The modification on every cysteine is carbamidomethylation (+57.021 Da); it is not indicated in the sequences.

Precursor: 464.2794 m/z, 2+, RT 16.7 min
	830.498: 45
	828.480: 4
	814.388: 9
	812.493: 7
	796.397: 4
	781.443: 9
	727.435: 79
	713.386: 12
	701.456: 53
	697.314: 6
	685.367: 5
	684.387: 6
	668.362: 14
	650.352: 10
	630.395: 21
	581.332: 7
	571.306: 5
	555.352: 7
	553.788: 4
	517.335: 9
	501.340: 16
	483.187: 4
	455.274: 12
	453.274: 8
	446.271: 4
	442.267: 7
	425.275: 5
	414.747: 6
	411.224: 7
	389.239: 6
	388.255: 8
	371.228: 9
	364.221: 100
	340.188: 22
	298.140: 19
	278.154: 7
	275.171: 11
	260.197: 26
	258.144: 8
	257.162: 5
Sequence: PEALKELK
Confidence: very strong
Modifications: none | Precursor mass error: +0.6 ppm | Backbone bonds with an ion: 7 of 7 | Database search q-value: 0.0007 | Specificity: one end was not made by the enzyme | Order not fixed by the main ion series: none
What each peak is:
* 260.20 = y2
* 298.14 = b3
* 371.23 = y3-H2O
* 389.24 = y3
* 411.22 = b4
* 442.27 = int. EALK
* 455.27 = precursor-H2O^2+
* 517.34 = y4
* 650.35 = b6-H2O
* 668.36 = b6
* 701.46 = y6
* 781.44 = b7
* 812.49 = y7-H2O
* 830.50 = y7

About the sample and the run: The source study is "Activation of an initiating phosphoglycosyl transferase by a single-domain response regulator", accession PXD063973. Material from Myxococcus xanthus DK 1622 was analysed. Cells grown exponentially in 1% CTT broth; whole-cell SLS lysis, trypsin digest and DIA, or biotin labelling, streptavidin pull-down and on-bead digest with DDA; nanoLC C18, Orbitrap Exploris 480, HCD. Recorded for this sample: strain: DK1622 background; material: cells. Cleavage enzyme: trypsin. These are HCD spectra acquired on Orbitrap Exploris 480.